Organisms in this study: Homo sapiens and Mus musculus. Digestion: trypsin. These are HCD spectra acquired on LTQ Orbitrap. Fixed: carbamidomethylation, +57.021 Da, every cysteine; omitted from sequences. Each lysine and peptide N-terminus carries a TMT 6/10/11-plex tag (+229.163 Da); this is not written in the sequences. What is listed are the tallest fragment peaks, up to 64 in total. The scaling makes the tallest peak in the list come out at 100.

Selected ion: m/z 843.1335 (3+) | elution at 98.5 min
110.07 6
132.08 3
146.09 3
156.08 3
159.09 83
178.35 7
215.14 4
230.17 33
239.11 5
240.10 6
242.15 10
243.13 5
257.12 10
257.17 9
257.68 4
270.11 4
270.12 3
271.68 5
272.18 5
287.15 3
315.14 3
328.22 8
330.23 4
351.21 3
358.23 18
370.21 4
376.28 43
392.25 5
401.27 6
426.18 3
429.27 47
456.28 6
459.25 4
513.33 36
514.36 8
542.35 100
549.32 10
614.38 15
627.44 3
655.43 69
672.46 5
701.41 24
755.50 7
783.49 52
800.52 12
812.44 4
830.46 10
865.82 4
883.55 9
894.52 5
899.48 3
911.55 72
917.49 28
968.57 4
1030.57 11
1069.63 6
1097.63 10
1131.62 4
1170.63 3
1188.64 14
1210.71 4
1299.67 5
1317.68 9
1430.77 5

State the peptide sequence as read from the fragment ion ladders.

At charge 3+, a precursor m/z of 843.1335 gives a neutral mass of 2526.379 Da.

Reading from the C-terminal end, the y series starts at water plus a proton (19.018):
y1 376.28: +357.26 = K(+229.16)
y2 513.33: +137.05 = H
y3 614.38: +101.05 = T
y4 701.41: +87.03 = S
y5 830.46: +129.05 = E
y6 917.49: +87.03 = S
y7 1030.57: +113.08 = L/I
y8 1131.62: +101.05 = T
y9 1188.64: +57.02 = G
y10 1317.68: +129.04 = E
y11 1430.77: +113.09 = L/I
Remaining mass between the last y ion and MH+: 1096.62 = an unresolved gap

The b-ion series, read from the N-terminus, with a start of 1.007 (one proton):
b1 358.23: +357.22 = Q with the terminal +229.16
b2 429.27: +71.04 = A
b3 542.35: +113.08 = L/I
b4 655.43: +113.08 = L/I
b5 783.49: +128.06 = Q
b6 911.55: +128.06 = Q
b7 1097.63: +186.08 = W
b8 1210.71: +113.08 = L/I

Matched peptide: QAIIQQWLEGTLSESTHK. Calculated mass: 2526.385 Da. The steps do not tell L from I, so the letters chosen there are not shown by the ladders.

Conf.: almost certain
Ions assigned: 110.07 -> imm. H | 159.09 -> imm. W | 215.14 -> internal-TL | 230.17 -> intact tag | 239.11 -> internal-TH | 242.15 -> internal-IQ | 243.13 -> internal-LE | 257.12 -> internal-QQ | 257.17 -> y2(2+) | 287.15 -> internal-QW-28 | 315.14 -> internal-QW | 330.23 -> a1 | 351.21 -> y4(2+) | 358.23 -> b1 | 370.21 -> internal-IQQ | 376.28 -> y1 | 401.27 -> a2 | 429.27 -> b2 | 459.25 -> y6(2+) | 513.33 -> y2 | 514.36 -> a3 | 542.35 -> b3 | 614.38 -> y3 | 627.44 -> a4 | 655.43 -> b4 | 701.41 -> y4 | 755.50 -> a5 | 783.49 -> b5 | 812.44 -> y5-18 | 830.46 -> y5 | 883.55 -> a6 | 894.52 -> b6-17 | 899.48 -> y6-18 | 911.55 -> b6 | 917.49 -> y6 | 1030.57 -> y7 | 1069.63 -> a7 | 1097.63 -> b7 | 1131.62 -> y8 | 1170.63 -> y9-18 | 1188.64 -> y9 | 1210.71 -> b8 | 1299.67 -> y10-18 | 1317.68 -> y10 | 1430.77 -> y11